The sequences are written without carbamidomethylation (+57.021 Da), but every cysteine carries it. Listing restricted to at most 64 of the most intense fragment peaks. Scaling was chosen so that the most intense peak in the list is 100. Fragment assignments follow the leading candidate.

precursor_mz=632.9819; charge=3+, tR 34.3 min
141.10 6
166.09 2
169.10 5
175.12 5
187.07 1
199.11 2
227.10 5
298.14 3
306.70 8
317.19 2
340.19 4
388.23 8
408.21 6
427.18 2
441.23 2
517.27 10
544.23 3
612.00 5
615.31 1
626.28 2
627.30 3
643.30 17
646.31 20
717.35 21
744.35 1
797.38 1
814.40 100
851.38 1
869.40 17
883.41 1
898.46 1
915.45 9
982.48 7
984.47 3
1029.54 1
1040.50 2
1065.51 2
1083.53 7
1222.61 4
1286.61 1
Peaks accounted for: 814.40 -> y8, 717.35 -> y7, 646.31 -> y6, 869.40 -> b8, 643.30 -> b6, 517.27 -> y5, 915.45 -> y9, 388.23 -> y4, 982.48 -> b9, 1083.53 -> b10, 141.10 -> int(PA-CO), 227.10 -> int(PE), 169.10 -> int(PA), 175.12 -> y1, 340.19 -> int(PEL), 544.23 -> b5, 298.14 -> int(PAE), 627.30 -> p-NH3^3, 441.23 -> int(PELT), 199.11 -> int(TP), 317.19 -> y3, 626.28 -> b6-NH3, 1065.51 -> b10-H2O, 427.18 -> int(PAEE), 187.07 -> b2, 797.38 -> y8-NH3, 851.38 -> b8-H2O, 615.31 -> a6
Top candidate: ADNKDVPELTPAEEAAAR
Reliability: firm, 99%
Other possibilities: none found
PTMs: none | Formula: C79H129N23O31 | Explained intensity: 88% | Bond coverage: 12 of 17 | Protein: Nuclear movement protein nudC (SMACR_05775, A0A8S8ZL94) | Residues: 2-19 | Taxon: Sordaria macrospora | Measured neutral mass: 1895.924 Da

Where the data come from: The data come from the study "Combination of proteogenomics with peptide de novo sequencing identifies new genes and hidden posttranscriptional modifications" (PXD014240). The sample was sourced from Sordaria macrospora. Proteogenomics study refining the genome annotation of the model fungus Sordaria macrospora by combining database searches, six-frame translation and de novo peptide sequencing. Wild-type mycelium was grown in different media (BMM, CM, SWG) and for different times (2 to 7 days) to cover developmental and physiological states, including detection of A-to-I RNA editing events. The sample: strain: R19027 (wild type); genotype: wild type; genome: PRJNA391581; material: mycelium; time: 7 days; medium: BMM liquid medium; method: trypsin digestion, pH 8. enzyme=trypsin.